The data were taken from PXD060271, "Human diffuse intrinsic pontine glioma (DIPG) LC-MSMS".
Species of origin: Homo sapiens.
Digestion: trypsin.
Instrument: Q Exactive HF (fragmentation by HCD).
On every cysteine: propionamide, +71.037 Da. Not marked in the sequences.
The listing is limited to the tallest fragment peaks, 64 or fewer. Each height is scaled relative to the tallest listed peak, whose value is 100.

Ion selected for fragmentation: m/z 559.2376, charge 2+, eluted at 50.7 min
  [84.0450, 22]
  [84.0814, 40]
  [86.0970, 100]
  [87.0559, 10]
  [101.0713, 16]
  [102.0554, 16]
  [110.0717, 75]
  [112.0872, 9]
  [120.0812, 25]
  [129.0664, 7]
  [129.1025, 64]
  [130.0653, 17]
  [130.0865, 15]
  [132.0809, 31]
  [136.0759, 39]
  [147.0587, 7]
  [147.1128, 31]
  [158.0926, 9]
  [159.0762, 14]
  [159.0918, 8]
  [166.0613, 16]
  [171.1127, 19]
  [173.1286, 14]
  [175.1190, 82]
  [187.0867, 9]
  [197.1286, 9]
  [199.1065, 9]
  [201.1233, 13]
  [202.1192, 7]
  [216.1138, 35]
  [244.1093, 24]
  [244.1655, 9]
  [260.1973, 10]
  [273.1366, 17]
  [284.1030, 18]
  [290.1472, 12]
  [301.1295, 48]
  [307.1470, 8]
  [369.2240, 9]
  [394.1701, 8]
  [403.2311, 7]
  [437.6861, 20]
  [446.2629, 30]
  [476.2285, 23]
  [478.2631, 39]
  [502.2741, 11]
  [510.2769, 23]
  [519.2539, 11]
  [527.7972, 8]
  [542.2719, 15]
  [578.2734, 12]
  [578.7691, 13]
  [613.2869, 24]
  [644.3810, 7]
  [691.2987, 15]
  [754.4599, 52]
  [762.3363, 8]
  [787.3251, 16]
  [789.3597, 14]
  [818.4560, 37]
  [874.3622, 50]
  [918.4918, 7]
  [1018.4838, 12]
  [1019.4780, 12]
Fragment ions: 175.1190 is y1 +R, 290.1472 is y2 +D, 476.2285 is y3 +W, 613.2869 is y4 +H, 307.1470 is y4^2+, 394.1701 is y5^2+ +C, 874.3622 is y6 +S, 437.6861 is y6^2+, 244.1093 is b2 +GW, 158.0926 is y1-NH3, 216.1138 is a2, 110.0717 is Imm-H, 112.0872 is Imm-R-NH3, 159.0918 is Imm-W
Candidate sequences:
1) GWSCHWDR (99%)
Mods: only the fixed ones; Molecular formula: C49H64N16O13S; Calculated mass: 1116.4559 Da; Precursor error: +4.2 ppm; Matched intensity: 28%; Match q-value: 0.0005; Source protein: Formin-binding protein 4 (FNBP4, Q8N3X1); Residues: 600-607; Protein's organism: Homo sapiens; Order not shown by the fragments: G1-W2